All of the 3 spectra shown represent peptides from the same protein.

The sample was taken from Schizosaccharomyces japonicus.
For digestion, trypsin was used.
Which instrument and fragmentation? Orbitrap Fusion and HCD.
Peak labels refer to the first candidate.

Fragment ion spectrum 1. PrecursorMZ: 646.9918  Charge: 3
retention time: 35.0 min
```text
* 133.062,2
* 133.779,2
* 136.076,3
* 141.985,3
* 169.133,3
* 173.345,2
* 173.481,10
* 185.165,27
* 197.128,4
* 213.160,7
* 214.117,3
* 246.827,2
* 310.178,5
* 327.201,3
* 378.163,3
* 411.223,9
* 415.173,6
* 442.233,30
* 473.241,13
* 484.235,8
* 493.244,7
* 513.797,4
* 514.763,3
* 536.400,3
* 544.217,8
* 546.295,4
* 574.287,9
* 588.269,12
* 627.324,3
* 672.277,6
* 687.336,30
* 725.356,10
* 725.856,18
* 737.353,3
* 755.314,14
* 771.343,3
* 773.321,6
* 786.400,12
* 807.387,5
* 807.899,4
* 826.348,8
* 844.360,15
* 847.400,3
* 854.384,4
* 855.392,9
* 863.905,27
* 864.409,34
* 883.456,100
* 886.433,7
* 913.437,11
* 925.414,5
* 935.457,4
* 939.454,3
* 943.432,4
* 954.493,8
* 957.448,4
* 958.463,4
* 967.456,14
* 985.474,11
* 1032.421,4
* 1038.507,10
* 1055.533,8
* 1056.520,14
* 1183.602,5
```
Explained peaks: 136.08 Imm-Y, 169.13 internal PV-CO, 185.17 a2, 197.13 internal PV, 213.16 b2, 214.12 internal VN, 310.18 y2, 327.20 b3, 411.22 internal PVVD, 415.17 internal NYH, 442.23 y7++, 473.24 y3, 484.24 b8-H2O++, 493.24 b8++, 544.22 internal NYHE, 574.29 internal PVVDY, 588.27 y4, 627.32 b5, 687.34 y5, 725.36 y12++, 737.35 internal PVVDYY, 786.40 y6, 855.39 y14-NH3++, 863.91 y14++, 864.41 y14++ isotope, 883.46 y7, 913.44 y15++, 954.49 y8, 967.46 b8-H2O, 985.47 b8, 1038.51 b9-H2O, 1055.53 y9, 1056.52 b9, 1183.60 y10
Proposed sequence: LVNYHEQTAPVVDYYK
Certainty: firm, 99%
Close rivals: nothing close

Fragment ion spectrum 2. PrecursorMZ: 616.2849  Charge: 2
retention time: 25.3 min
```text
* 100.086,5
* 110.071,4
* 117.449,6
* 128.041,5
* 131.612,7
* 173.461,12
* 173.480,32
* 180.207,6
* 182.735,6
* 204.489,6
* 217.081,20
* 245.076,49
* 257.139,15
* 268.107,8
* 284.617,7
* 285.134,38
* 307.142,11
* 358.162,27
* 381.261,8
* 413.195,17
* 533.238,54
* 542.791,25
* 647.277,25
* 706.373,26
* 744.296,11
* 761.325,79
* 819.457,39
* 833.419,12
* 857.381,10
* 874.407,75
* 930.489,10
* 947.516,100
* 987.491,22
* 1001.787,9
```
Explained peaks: 217.08 a2, 245.08 b2, 307.14 y2, 358.16 b3, 533.24 y4, 647.28 y5, 744.30 y6-NH3, 761.33 y6, 857.38 y7-NH3, 874.41 y7, 987.49 y8
Proposed sequence: DELLNNPEC[+57.0215]K
Certainty: firm, 99%
Close rivals: nothing close

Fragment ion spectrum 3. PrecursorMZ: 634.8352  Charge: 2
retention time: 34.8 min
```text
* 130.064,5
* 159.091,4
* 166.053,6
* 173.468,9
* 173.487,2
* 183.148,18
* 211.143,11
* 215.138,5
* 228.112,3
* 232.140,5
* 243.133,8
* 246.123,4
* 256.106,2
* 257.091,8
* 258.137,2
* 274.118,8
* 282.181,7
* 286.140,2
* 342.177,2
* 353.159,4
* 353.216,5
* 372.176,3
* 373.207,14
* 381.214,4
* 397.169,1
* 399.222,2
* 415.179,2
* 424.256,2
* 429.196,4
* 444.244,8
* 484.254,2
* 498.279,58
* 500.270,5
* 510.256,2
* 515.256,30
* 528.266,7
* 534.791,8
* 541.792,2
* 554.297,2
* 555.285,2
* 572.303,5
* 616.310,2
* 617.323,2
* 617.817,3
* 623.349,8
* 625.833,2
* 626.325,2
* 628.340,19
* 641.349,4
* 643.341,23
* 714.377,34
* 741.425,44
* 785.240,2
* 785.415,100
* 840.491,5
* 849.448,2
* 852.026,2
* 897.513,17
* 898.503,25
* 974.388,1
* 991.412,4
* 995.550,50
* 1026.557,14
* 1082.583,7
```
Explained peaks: 159.09 Imm-W, 183.15 internal PI-CO, 211.14 internal PI, 246.12 a2, 256.11 b2-H2O, 274.12 b2, 282.18 internal PIA, 342.18 internal AAAQ, 353.16 b3-H2O, 353.22 internal PIAA, 373.21 y3, 424.26 internal PIAAA, 444.24 y4, 484.25 b4, 498.28 y10++, 541.79 y11++, 554.30 y5-H2O, 572.30 y5, 625.83 parent-H2O++, 626.33 b6, 643.34 y6, 714.38 y7, 785.42 y8, 898.50 y9, 995.55 y10, 1082.58 y11
Proposed sequence: WSPIAAAQAPEK
Certainty: firm, 99%
Close rivals: nothing close
Likely interfering peptide: LEEGVIIPADGR, charge 2, m/z 634.85; its peaks: 232.14 y2, 243.13 b2, 372.18 b3, 429.20 b4, 515.26 y5, 528.27 b5, 628.34 y6, 641.35 b6, 741.43 y7, 840.49 y8, 897.51 y9, 1026.56 y10

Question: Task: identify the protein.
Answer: Adenylate kinase (adk1, B6JZJ8).

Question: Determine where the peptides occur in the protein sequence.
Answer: DELLNNPECK (73-82), LVNYHEQTAPVVDYYK (176-191), WSPIAAAQAPEK (196-207).

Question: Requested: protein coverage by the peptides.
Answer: Out of 220 residues, 38; that is 17%.